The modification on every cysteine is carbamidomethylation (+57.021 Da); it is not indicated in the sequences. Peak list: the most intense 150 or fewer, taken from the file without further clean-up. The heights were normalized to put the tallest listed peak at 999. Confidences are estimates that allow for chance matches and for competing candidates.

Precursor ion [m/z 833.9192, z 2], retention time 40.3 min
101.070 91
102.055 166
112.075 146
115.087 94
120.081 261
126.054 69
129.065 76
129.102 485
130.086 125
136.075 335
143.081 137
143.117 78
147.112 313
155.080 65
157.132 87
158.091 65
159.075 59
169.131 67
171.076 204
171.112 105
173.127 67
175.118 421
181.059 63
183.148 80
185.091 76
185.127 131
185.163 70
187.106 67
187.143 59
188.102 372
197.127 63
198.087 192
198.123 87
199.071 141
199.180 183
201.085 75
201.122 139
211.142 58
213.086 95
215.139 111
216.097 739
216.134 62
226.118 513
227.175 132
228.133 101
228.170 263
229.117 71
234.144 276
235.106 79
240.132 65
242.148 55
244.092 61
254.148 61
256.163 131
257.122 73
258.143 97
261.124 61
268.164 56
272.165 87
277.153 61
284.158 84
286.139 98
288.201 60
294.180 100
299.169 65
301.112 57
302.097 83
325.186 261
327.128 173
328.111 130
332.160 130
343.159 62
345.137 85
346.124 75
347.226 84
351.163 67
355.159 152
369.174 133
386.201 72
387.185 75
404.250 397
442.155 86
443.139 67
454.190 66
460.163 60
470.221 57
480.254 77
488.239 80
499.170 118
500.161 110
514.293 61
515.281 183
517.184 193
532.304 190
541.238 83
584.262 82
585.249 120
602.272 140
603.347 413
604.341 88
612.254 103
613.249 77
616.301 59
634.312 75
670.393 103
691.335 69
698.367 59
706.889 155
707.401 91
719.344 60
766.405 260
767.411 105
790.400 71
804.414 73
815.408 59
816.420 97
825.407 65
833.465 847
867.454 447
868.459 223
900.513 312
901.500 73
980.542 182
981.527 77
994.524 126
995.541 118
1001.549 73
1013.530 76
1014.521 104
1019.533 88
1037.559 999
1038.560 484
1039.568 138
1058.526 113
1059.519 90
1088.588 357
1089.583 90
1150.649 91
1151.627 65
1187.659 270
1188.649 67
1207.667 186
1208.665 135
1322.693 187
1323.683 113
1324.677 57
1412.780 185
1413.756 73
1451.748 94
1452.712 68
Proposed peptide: NTEDGIGLTYAQGLSK 99%
Modifications: none; Monoisotopic mass: 1665.8210 Da; Error: +1.7 ppm; Share of listed intensity explained: 52%; Backbone bonds with an ion: 14 of 15; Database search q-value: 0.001; Neutral mass: 1665.824 Da; Stretches of unproven order: N1-T2
Assigned peaks: 147.112 y1, 234.144 y2, 347.226 y3, 404.250 y4, 532.304 y5, 603.347 y6, 766.405 y7, 867.454 y8, 980.542 y9, 1037.559 y10, 1150.649 y11, 1207.667 y12, 604.341 y12 2+, 1322.693 y13, 1451.748 y14, 216.097 b2, 345.137 b3, 460.163 b4, 517.184 b5, 129.102 y1-H2O, 130.086 y1-NH3, 216.134 y2-H2O, 514.293 y5-H2O, 515.281 y5-NH3, 1019.533 y10-H2O, 198.087 b2-H2O, 199.071 b2-NH3, 327.128 b3-H2O, 328.111 b3-NH3, 442.155 b4-H2O, 443.139 b4-NH3, 499.170 b5-H2O, 500.161 b5-NH3, 612.254 b6-H2O, 613.249 b6-NH3, 188.102 a2, 825.407 prec-NH3 2+, 143.117 internal GI-CO, 171.112 internal GI, 173.127 internal LS-CO, 187.143 internal LT-CO, 197.127 internal LT-H2O, 201.122 internal LS, 215.139 internal LT, 228.133 internal GIG, 235.106 internal YA, 240.132 internal GLS-H2O, 257.122 internal AQG, 258.143 internal GLS, 286.139 internal DGI, 299.169 internal QGL, 302.097 internal EDG, 343.159 internal DGIG, 346.124 internal TED, 386.201 internal QGLS, 101.070 immonium Q, 102.055 immonium E, 136.075 immonium Y, 767.411 y7 M+1, 868.459 y8 M+1, 1038.560 y10 M+1, 1039.568 y10 M+2, 1208.665 y12 M+1

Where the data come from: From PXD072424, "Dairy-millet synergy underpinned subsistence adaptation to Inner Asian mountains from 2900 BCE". Experimental condition: organism: Homo sapiens; material: dental calculus; extract: EDTA demineralization, FASP tryptic digest. The protease used was trypsin. Mass spectrometer used: Q Exactive HF.